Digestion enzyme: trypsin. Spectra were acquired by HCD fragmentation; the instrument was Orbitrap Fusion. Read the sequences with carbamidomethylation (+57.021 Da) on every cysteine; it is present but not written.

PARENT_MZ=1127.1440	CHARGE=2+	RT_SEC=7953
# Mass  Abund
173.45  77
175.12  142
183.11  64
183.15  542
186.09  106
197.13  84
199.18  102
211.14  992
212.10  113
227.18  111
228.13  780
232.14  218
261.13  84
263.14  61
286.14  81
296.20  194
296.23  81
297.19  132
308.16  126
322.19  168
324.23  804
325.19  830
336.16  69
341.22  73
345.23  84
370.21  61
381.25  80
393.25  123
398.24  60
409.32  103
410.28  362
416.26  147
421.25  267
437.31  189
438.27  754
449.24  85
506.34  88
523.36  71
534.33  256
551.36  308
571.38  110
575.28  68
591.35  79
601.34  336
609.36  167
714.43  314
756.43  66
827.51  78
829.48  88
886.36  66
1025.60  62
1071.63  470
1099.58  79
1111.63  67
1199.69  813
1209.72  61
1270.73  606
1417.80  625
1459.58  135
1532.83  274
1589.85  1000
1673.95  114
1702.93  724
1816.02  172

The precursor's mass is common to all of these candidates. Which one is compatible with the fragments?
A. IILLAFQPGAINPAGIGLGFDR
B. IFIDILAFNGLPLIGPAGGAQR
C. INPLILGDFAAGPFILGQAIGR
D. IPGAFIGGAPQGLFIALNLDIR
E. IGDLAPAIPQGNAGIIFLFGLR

Candidate C, INPLILGDFAAGPFILGQAIGR.

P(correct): 99%
Fragment ions: 1589.85 is y16, 211.14 is internal PL, 325.19 is b3, 1199.69 is y12, 324.23 is internal PLI, 228.13 is b2, 438.27 is b4, 1702.93 is y17, 1417.80 is y14, 1270.73 is y13, 183.15 is internal PL-CO, 1071.63 is y10, 410.28 is a4, 601.34 is y6, 714.43 is y7, 551.36 is b5, 1532.83 is y15, 421.25 is b4-NH3, 534.33 is b5-NH3, 232.14 is y2, 437.31 is internal PLIL, 1816.02 is y18, 609.36 is internal PLILGD, 416.26 is y4, 175.12 is y1, 297.19 is a3, 308.16 is b3-NH3, 212.10 is internal NP, 227.18 is internal LI, 186.09 is internal GQ, 199.18 is internal LI-CO, 345.23 is y3, 286.14 is internal LGD, 827.51 is y8, 523.36 is a5, 1111.63 is y11-NH3, 370.21 is internal LGQA